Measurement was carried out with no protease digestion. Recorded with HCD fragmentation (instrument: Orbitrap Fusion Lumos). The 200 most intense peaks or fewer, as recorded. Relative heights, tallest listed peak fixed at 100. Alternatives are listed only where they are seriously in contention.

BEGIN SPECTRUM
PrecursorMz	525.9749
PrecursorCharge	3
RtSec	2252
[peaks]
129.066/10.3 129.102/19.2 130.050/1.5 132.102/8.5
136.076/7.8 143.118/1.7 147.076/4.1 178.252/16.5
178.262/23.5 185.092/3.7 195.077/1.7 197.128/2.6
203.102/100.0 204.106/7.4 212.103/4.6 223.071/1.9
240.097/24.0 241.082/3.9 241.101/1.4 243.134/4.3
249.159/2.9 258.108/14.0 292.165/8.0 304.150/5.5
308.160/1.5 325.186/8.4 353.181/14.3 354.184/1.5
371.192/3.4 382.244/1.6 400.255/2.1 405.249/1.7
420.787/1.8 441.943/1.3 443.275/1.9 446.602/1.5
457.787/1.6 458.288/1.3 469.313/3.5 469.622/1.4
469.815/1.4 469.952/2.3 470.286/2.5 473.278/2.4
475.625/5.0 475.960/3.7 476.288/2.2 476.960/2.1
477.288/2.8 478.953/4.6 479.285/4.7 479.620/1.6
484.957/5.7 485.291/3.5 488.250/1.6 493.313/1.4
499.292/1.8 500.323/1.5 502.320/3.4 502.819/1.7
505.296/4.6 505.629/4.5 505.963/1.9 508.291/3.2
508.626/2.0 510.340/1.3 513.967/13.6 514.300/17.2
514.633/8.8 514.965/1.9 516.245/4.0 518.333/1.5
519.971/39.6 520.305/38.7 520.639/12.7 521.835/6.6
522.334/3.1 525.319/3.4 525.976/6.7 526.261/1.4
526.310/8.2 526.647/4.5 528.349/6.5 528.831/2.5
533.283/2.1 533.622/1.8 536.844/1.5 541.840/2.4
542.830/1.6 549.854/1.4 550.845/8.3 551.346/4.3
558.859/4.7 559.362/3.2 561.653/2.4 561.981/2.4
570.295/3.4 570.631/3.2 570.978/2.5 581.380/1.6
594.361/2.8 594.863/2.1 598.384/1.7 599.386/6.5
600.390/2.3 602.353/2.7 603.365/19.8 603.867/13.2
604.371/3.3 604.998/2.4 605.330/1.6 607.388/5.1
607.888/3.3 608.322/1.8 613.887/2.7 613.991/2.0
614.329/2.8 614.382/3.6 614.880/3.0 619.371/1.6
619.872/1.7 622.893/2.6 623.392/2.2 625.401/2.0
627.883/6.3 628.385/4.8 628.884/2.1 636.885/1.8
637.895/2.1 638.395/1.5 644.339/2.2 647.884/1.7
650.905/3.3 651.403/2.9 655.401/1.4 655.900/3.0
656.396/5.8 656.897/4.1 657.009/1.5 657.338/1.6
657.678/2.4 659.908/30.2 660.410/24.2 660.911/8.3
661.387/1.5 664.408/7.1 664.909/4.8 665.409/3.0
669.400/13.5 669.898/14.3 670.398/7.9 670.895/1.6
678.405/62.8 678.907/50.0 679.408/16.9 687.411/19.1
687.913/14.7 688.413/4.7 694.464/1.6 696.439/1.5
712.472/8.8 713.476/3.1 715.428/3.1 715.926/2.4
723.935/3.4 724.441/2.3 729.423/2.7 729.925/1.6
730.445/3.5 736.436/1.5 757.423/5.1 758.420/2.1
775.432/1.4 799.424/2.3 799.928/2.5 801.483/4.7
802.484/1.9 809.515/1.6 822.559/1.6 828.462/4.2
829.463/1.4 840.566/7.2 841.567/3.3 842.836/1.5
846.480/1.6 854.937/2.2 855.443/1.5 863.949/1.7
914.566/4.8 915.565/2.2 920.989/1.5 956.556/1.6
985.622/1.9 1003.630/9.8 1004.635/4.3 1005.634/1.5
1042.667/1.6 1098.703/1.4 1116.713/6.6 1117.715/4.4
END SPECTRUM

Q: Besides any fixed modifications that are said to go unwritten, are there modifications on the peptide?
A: The answer is no.

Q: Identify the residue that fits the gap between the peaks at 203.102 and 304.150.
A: They sit 101.048 apart, and that matches threonine (T) (residue mass 101.048).

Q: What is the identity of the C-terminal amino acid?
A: Serine (S).

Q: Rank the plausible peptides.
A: EQIYKLAKKGLTPS
Conf.: confident
Next best: none found

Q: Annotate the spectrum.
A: y2 203.102, y3 304.150, y6 602.353, y7 730.445, y8 801.483, y9 914.566, y9 2+ 457.787, y10 1042.667, y10 2+ 521.835, y11 2+ 603.365, y12 2+ 659.908, y13 2+ 723.935, b2 258.108, b3 371.192, b6 775.432, b11 2+ 636.885, b12 2+ 687.411, y2-H2O 185.092, y11-H2O 2+ 594.361, y12-H2O 2+ 650.905, y13-NH3 2+ 715.428, b2-H2O 240.097, b2-NH3 241.082, b3-H2O 353.181, b4-H2O 516.245, b5-H2O 644.339, b6-H2O 757.423, b7-H2O 828.462, b8-H2O 956.556, b9-H2O 2+ 542.830, b11-H2O 2+ 627.883, b12-H2O 2+ 678.405, precursor-H2O 3+ 519.971, precursor 3+ 525.976, internal-YK 292.165, internal-KGLT 400.255, internal-IYK 405.249, internal-YKLA 476.288, internal-IYKL 518.333, immonium Y 136.076, y2 M+1 204.106, b2-H2O M+1 241.101, b3-H2O M+1 354.184, y9 2+ M+1 458.288, precursor-H2O 3+ M+1 520.305, precursor-H2O 3+ M+2 520.639, y10 2+ M+1 522.334, precursor 3+ M+1 526.310, precursor 3+ M+2 526.647, y11-H2O 2+ M+1 594.863, y11 2+ M+1 603.867, y11 2+ M+2 604.371, b11-H2O 2+ M+1 628.385, b11-H2O 2+ M+2 628.884, y12-H2O 2+ M+1 651.403, y12 2+ M+1 660.410, y12 2+ M+2 660.911, b12-H2O 2+ M+1 678.907, b12-H2O 2+ M+2 679.408, b12 2+ M+1 687.913, b12 2+ M+2 688.413, y13-NH3 2+ M+1 715.926, y13 2+ M+1 724.441, b6-H2O M+1 758.420, y8 M+1 802.484, b7-H2O M+1 829.463, y9 M+1 915.565

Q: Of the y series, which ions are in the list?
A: y2, y3, y6, y7, y8, y9, y10, y11, y12 and y13.

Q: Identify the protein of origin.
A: Small ribosomal subunit protein uS15 (RPS13, P62277), residues 35 to 48.

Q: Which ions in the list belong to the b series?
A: b2, b3, b6, b11 and b12.